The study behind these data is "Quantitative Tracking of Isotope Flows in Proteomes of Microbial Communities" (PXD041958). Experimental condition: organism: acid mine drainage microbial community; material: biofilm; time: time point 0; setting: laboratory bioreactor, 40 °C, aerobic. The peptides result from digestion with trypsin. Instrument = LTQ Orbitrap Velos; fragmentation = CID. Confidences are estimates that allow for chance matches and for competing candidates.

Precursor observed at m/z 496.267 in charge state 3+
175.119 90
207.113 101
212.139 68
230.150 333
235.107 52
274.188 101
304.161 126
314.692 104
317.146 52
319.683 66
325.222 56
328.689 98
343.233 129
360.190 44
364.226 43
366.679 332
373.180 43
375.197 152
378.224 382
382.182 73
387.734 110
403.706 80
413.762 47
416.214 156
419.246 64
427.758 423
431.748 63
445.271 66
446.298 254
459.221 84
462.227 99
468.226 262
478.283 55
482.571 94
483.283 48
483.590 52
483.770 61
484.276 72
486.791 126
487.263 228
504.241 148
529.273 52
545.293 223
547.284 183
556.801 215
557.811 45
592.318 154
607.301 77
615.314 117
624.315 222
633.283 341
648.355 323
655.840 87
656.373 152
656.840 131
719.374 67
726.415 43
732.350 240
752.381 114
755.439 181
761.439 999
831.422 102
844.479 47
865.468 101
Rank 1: KQAQSIVVEEAER (0.99)
Modifications: none
Chemical formula: C62H107N19O23
Calculated mass: 1485.7787 Da
Neutral mass: 1485.779 Da
Order not fixed by the main ion series: K1-I6
Explained peaks:
175.119 90 y1
207.113 101 unknown
212.139 68 unknown
230.150 333 unknown
235.107 52 unknown
274.188 101 unknown
304.161 126 y2
314.692 104 unknown
317.146 52 y5^2
319.683 66 b6-H2O^2
325.222 56 unknown
328.689 98 b6^2
343.233 129 unknown
360.190 44 unknown
364.226 43 unknown
366.679 332 y6^2
373.180 43 unknown
375.197 152 y3
378.224 382 b7^2
382.182 73 unknown
387.734 110 unknown
403.706 80 unknown
413.762 47 unknown
416.214 156 y7^2
419.246 64 b8-NH3^2
427.758 423 b8^2
431.748 63 unknown
445.271 66 unknown
446.298 254 unknown
459.221 84 unknown
462.227 99 unknown
468.226 262 unknown
478.283 55 unknown
482.571 94 unknown
483.283 48 unknown
483.590 52 unknown
483.770 61 b9-NH3^2
484.276 72 b9-NH3^2 13C
486.791 126 unknown
487.263 228 unknown
504.241 148 y4
529.273 52 unknown
545.293 223 unknown
547.284 183 unknown
556.801 215 b10^2
557.811 45 unknown
592.318 154 b11^2
607.301 77 y11-NH3^2
615.314 117 unknown
624.315 222 unknown
633.283 341 y5
648.355 323 unknown
655.840 87 unknown
656.373 152 b6
656.840 131 b12^2
719.374 67 unknown
726.415 43 unknown
732.350 240 y6
752.381 114 unknown
755.439 181 b7
761.439 999 unknown
831.422 102 y7
844.479 47 unknown
865.468 101 unknown